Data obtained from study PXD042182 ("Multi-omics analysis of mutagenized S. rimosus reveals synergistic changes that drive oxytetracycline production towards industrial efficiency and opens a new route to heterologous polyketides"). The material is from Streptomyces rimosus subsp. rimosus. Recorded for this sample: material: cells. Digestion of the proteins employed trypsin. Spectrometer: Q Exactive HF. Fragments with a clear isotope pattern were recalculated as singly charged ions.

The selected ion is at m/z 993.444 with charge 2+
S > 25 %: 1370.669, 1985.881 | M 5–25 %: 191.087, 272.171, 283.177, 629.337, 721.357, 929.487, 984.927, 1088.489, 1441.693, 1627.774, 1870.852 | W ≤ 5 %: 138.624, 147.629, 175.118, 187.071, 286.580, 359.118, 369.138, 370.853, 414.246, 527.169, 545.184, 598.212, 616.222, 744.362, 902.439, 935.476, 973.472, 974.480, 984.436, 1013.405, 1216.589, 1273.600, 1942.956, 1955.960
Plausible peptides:
1. DGGEGEAPGKDASADSQAAPR 0.99
Calculated monoisotopic mass: 1984.8722 Da; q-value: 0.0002; Precursor neutral mass: 1984.873 Da; Order taken from the database: G2-E4, G5-E6, S13-A14, S16-Q17
Labelled peaks:
175.12,y1
187.07,int(GE)
272.17,y2
283.18,int(PGK)
359.12,b4
414.25,y4
527.17,b6-H2O
545.18,b6
598.21,b7-H2O
616.22,b7
629.34,y6
721.36,y15^2+
744.36,y7
902.44,y9
973.47,y10
974.48,y10 iso1
984.44,parent-H2O^2+
984.93,parent-NH3^2+
1013.41,b11
1088.49,y11
1216.59,y12
1273.60,y13
1370.67,y14
1441.69,y15
1627.77,y17
1870.85,y20
1985.88,parent